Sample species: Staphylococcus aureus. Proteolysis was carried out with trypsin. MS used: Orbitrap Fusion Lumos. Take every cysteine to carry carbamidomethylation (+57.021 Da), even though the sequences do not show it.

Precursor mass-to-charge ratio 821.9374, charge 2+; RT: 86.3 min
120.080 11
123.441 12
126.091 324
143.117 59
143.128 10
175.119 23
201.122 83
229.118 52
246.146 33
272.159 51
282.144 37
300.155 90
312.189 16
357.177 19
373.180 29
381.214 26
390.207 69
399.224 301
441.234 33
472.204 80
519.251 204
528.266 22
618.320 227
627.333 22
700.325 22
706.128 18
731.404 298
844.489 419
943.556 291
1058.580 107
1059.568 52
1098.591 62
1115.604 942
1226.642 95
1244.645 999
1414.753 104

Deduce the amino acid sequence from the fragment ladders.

The uncharged mass of the precursor at m/z 821.9374 (2+) is 1641.860 Da.

Beginning at water plus a proton (19.018), read the y ions from the C-terminus:
y1 175.119: +156.101 = R
y3 390.207: +215.088 = a gap that fits N + T, or Q + S (order open)
y4 519.251: +129.044 = E
y5 618.320: +99.069 = V
y6 731.404: +113.084 = L/I
y7 844.489: +113.085 = L/I
y8 943.556: +99.067 = V
y9 1058.580: +115.024 = D
y10 1115.604: +57.024 = G
y11 1244.645: +129.041 = E
y ion 1414.753: +170.108 = a gap that fits A + V, or G + L/I (order open)
Final y -> MH+: 228.11 = a gap that fits D + L/I, or E + V (order open)

b series (read from the N-terminus; start 1.007, a proton):
b2 229.118: +228.111 = a gap that fits D + L/I, or E + V, or M + P (order open)
b ion 399.224: +170.106 = a gap that fits A + V, or G + L/I (order open)
b ion 528.266: +129.042 = E

That gives [228.111][170.106]EGDVLLVE[215.088]R; these steps do not settle the rest. Each L may be isoleucine.

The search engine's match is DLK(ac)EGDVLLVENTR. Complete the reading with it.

The gap of 228.111 is DL, calculated 228.111.
The gap of 170.106 is K(ac), calculated 170.106.
The gap of 215.088 is NT, calculated 215.091.
Whole peptide: calculated 1641.857 Da, measured 1641.860.

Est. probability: 90%
Fragment matches: 1244.645 y11, 1115.604 y10, 844.489 y7, 126.091 Imm-K(ac)-17, 399.224 b3, 731.404 y6, 943.556 y8, 618.320 y5, 519.251 y4, 1058.580 y9, 1414.753 y12, 1226.642 y11-18, 300.155 internal K(ac)E, 201.122 a2, 472.204 internal K(ac)EGD, 390.207 y3, 143.117 Imm-K(ac), 229.118 b2, 272.159 internal K(ac)E-28, 282.144 internal K(ac)E-18, 373.180 y3-17, 381.214 b3-18, 175.119 y1, 627.333 b11(2+), 528.266 b4, 357.177 internal K(ac)EG